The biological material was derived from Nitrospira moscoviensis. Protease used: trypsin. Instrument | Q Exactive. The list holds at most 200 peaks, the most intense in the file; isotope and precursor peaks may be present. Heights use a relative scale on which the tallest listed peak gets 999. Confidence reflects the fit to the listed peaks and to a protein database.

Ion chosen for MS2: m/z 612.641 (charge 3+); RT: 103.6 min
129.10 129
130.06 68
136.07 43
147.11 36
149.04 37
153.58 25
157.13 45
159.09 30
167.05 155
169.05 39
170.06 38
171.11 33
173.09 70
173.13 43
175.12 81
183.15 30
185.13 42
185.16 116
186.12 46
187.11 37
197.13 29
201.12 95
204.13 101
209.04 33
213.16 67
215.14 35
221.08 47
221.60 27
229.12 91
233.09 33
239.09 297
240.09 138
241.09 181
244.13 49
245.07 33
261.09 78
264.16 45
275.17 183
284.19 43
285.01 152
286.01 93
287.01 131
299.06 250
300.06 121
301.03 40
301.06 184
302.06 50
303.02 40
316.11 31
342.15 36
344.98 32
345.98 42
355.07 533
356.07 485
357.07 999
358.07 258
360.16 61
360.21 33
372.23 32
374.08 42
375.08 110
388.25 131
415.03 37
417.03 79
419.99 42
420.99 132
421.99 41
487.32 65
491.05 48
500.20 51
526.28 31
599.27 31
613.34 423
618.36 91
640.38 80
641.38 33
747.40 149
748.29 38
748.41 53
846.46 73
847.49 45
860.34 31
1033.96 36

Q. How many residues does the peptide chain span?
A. Length: 17 residues.

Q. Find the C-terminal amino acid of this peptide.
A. Residue: lysine (K).

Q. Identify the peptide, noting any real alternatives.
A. VTDEATMEIVEMVLAGK
Posterior probability: 99%

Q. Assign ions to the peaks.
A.
129.10  y1-H2O
147.11  y1
173.13  a2
186.12  y2-H2O
187.11  y2-NH3
201.12  b2
204.13  y2
275.17  y3
388.25  y4
487.32  y5
599.27  b6-H2O
618.36  y6
747.40  y7
748.41  y7 M+1
846.46  y8